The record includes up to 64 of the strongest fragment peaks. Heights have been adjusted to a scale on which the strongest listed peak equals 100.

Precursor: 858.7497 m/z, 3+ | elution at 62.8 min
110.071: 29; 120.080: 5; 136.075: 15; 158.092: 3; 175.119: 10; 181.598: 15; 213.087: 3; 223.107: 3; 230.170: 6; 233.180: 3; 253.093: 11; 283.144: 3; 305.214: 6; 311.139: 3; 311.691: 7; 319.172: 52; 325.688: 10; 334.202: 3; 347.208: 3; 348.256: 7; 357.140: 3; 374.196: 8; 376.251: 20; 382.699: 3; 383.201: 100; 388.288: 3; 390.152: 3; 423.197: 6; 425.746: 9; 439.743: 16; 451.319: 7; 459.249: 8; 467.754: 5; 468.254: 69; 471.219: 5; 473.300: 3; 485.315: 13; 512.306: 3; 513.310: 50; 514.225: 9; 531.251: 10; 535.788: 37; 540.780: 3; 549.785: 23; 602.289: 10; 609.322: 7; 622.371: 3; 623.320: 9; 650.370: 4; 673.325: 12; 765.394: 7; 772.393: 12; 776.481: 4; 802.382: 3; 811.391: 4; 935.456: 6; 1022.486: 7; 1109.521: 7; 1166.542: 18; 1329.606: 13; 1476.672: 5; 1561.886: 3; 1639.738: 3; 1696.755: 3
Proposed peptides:
1) [TMTpro]-AHHDLGYFYGSSYVAAPDGSR, probability 99%
Elemental formula: C110[13C]7H165N29[15N]2O35; Error: +0.5 ppm; Cleavages seen: 18 of 20; Organism: Mus musculus; Neutral mass: 2573.227 Da; Order not fixed by the main ion series: P17-D18, G19-S20
Fragment ions:
110.071 immonium H
120.080 immonium F
136.075 immonium Y
158.092 y1-NH3+
175.119 y1+
213.087 internal-PD
253.093 internal-HD
283.144 internal-YF-CO
305.214 whole tag
311.139 internal-YF
319.172 y3+
325.688 b3++
348.256 a1+
357.140 internal-PDGS
374.196 b4-H2O++
376.251 b1+
383.201 b4++
390.152 internal-HHD
423.197 internal-HDLG
439.743 b5++
459.249 b6-H2O++
468.254 b6++
485.315 a2+
513.310 b2+
514.225 y5-NH3+
531.251 y5+
540.780 b7-H2O++
549.785 b7++
602.289 y6+
622.371 a3+
623.320 b8++
650.370 b3+
673.325 y7+
765.394 b4+
772.393 y8+
811.391 b12-H2O++
935.456 y9+
1022.486 y10+
1109.521 y11+
1166.542 y12+
1329.606 y13+
1476.672 y14+
1639.738 y15+
1696.755 y16+

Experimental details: The sample comes from Mus musculus. Conditions of this sample: material: liver; mixed channels: liver from 8 mouse strains (129S1/SvImJ, A/J, C57BL/6J, CAST/EiJ, NOD/ShiLtJ, NZO/HlLtJ, PWK/PhJ, WSB/EiJ). Digest: trypsin. Run on Orbitrap Eclipse, fragmented with HCD.